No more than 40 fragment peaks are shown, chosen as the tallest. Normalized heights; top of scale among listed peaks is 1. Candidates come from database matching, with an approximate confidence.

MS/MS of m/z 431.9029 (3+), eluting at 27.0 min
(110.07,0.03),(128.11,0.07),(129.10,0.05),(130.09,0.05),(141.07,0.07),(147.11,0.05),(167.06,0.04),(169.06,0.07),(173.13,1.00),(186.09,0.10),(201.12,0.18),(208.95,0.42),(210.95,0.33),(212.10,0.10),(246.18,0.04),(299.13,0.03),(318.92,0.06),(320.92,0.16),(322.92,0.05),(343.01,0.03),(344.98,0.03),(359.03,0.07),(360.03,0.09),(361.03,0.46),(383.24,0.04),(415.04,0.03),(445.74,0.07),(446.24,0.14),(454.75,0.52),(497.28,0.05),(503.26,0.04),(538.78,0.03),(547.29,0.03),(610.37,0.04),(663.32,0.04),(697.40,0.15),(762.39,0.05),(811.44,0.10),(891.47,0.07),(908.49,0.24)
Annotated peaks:
147.11 → y1 +K
246.18 → y2 +V
383.24 → y3 +H
497.28 → y4 +N
610.37 → y5 +L
697.40 → y6 +S
811.44 → y7 +N
908.49 → y8 +P
454.75 → y8 2+
547.29 → y10 2+ +AN
201.12 → b2 +SI
129.10 → y1-H2O
130.09 → y1-NH3
891.47 → y8-NH3
445.74 → y8-H2O 2+
446.24 → y8-NH3 2+
503.26 → y9-NH3 2+
538.78 → y10-NH3 2+
173.13 → a2
186.09 → int AN
212.10 → int NP
299.13 → int PNS
663.32 → int PNSLNH
110.07 → Imm-H
Putative peptide: SIANPNSLNHVK
Probability correct: 0.99
Mods: none
Formula: C55H92N18O18
Calculated mass: 1292.6837 Da
Matched intensity: 61%
Backbone bonds with an ion: 9 of 11
Protein: Rho-related BTB domain-containing protein 1 (RHOBTB1, O94844)
Protein's organism: Homo sapiens
Neutral mass: 1292.687 Da

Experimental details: Organism(s): Homo sapiens. Method used for fragmentation: HCD.